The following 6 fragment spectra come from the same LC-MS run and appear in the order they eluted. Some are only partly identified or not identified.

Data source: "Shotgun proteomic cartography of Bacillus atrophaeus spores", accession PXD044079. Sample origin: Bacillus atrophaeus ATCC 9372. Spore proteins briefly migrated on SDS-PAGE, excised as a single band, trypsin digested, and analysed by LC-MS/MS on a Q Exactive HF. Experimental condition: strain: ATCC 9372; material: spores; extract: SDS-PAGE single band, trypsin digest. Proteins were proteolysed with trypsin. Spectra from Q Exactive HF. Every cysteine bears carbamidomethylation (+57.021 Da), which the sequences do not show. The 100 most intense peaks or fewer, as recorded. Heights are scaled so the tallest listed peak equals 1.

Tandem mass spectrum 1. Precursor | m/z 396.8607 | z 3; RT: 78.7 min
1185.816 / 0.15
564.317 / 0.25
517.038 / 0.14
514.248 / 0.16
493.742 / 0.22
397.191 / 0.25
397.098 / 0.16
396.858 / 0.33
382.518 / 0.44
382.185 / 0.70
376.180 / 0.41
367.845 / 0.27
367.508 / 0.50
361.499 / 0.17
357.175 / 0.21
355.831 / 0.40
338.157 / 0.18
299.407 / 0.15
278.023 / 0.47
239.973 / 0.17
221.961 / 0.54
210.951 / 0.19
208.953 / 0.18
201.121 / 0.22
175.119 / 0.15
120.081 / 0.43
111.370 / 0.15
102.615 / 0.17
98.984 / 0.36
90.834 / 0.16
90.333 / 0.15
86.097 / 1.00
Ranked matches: no confident match
Precursor neutral mass: 1187.560 Da

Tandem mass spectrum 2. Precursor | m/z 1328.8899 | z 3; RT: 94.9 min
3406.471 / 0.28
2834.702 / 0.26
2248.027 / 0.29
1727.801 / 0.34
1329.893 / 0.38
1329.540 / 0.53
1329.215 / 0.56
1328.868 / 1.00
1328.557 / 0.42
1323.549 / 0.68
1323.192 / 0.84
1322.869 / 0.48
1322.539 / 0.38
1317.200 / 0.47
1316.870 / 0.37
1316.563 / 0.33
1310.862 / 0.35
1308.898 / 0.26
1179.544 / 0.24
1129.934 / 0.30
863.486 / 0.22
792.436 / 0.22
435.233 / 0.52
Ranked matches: no reliable match
Precursor neutral mass: 3983.648 Da

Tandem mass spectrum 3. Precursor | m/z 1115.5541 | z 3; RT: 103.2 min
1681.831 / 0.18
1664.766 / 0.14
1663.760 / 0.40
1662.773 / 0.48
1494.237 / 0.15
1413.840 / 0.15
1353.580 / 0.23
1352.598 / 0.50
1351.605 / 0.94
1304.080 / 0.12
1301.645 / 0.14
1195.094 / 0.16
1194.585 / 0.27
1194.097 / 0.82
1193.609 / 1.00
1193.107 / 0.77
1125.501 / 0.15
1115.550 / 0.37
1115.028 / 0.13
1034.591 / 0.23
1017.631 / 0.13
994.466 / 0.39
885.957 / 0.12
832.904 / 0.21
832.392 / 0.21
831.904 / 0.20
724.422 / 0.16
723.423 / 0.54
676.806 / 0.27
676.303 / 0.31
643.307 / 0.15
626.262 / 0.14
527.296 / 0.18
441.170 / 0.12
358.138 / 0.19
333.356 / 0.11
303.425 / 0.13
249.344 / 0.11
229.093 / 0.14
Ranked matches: unassigned
Precursor neutral mass: 3343.640 Da

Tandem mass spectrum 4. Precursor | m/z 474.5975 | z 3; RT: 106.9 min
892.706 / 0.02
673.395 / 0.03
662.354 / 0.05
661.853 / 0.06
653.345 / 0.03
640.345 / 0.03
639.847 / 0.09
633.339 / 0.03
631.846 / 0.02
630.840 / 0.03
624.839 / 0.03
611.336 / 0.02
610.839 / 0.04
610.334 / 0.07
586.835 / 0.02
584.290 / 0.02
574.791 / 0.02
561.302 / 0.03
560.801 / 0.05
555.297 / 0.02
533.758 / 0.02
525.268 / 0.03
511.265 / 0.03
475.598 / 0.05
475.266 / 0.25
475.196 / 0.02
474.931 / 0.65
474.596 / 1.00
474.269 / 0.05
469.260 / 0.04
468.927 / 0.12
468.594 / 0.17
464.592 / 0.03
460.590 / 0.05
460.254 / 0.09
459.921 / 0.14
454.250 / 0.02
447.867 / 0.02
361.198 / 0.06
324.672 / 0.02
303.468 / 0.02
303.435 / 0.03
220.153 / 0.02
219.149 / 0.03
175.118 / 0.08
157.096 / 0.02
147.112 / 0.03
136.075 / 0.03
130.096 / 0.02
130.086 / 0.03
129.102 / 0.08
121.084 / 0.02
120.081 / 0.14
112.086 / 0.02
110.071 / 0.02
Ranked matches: unidentified
Precursor neutral mass: 1420.771 Da

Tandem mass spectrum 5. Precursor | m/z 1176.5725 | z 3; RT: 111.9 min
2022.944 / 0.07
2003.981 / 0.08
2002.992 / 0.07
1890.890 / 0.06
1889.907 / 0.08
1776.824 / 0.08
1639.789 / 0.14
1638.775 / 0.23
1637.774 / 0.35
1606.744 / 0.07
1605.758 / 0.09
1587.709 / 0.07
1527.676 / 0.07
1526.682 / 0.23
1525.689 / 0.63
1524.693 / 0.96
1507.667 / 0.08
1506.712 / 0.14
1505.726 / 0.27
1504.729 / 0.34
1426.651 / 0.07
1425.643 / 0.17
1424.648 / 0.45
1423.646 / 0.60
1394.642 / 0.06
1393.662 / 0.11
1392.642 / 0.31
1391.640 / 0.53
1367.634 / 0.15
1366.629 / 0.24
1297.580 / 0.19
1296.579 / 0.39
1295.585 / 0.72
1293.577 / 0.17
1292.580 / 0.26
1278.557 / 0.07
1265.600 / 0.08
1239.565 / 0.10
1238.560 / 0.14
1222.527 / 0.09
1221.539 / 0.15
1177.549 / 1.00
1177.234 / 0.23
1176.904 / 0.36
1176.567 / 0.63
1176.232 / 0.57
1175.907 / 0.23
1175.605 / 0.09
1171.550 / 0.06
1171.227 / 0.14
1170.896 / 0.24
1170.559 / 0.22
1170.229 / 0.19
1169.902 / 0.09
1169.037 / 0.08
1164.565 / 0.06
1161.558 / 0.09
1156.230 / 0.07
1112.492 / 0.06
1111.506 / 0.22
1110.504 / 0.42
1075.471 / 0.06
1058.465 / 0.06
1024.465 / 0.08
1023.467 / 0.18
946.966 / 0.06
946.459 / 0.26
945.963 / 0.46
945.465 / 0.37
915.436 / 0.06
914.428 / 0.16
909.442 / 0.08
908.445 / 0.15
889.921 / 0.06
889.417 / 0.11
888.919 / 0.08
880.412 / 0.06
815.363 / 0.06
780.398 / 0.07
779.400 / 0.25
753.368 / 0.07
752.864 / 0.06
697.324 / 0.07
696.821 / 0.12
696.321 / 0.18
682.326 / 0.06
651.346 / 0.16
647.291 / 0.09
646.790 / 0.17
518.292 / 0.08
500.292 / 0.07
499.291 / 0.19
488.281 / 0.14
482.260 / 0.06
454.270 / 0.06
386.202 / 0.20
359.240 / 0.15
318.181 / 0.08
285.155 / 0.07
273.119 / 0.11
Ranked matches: none found
Precursor neutral mass: 3526.696 Da

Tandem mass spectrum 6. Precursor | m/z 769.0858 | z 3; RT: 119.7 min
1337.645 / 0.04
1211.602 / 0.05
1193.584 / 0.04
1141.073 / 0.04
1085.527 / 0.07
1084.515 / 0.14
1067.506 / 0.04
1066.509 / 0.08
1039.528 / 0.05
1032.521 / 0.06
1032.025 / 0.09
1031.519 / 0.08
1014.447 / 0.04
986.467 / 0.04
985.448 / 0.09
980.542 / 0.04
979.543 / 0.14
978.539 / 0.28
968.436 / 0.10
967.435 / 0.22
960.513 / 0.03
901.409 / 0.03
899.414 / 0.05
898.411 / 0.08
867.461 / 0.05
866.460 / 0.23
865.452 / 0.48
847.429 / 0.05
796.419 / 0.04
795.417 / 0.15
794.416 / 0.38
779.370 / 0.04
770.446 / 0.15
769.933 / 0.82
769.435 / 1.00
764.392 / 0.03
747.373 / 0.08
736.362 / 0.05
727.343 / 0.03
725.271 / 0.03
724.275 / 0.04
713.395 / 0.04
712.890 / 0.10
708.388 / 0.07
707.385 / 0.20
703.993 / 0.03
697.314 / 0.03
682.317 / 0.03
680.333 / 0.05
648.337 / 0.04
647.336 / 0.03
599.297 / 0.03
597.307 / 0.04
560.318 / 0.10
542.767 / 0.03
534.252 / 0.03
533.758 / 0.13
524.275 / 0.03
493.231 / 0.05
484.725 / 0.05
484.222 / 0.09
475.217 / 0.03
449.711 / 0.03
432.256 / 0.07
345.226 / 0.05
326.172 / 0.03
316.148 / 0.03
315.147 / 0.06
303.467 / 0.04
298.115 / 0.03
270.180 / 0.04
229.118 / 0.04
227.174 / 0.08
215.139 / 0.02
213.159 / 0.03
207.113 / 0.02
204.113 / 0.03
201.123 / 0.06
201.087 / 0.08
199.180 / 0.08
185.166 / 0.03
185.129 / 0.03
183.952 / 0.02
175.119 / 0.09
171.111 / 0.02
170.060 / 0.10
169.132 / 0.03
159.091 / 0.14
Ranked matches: unknown
Precursor neutral mass: 2304.236 Da